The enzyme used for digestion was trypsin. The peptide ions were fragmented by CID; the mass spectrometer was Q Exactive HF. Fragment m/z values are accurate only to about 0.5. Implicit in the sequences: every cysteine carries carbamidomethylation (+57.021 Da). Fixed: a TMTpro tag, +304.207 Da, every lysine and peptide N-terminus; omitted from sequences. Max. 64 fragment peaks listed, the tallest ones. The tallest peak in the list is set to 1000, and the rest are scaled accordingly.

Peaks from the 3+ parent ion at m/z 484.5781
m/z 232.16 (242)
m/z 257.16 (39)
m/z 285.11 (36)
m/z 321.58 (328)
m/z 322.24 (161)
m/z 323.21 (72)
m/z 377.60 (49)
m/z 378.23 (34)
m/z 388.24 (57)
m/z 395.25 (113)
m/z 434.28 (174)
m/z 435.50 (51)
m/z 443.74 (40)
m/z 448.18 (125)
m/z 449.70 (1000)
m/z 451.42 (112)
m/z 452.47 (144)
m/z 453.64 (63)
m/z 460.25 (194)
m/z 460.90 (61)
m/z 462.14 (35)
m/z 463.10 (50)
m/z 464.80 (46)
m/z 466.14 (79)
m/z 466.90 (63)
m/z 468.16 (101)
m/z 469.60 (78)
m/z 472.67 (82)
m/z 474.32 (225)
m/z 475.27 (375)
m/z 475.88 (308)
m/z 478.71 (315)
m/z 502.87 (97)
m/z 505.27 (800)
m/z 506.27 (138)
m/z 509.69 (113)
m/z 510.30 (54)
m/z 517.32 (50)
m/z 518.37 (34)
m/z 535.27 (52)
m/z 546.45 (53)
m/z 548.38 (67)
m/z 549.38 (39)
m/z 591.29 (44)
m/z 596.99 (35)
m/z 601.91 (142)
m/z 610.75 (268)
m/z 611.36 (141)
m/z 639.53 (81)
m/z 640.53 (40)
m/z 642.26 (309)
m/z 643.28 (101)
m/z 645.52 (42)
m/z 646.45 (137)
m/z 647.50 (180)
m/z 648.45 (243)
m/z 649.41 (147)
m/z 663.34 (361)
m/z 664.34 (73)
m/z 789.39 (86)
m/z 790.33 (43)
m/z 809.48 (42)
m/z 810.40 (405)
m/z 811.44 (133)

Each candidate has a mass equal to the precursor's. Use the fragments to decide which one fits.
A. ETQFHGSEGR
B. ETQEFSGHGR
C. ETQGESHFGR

A, that is, ETQFHGSEGR.

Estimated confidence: almost certain
Assignments:
- y5, 505.27
- b4, 810.40
- b3, 663.34
- y6^2, 321.58
- precursor-18^3, 478.71
- y6, 642.26
- b8^2, 610.75
- y2, 232.16
- b5^2, 474.32
- b1, 434.28
- b8-18^2, 601.91
- y5 M+1, 506.27
- b4 M+1, 811.44
- y4, 448.18
- y7^2, 395.25
- y9^2, 509.69
- y6 M+1, 643.28
- b6^2, 502.87
- y7, 789.39
- b9^2, 639.53
- b3 M+1, 664.34
- b7^2, 546.45
- b2, 535.27
- b2-18, 517.32
- y7 M+1, 790.33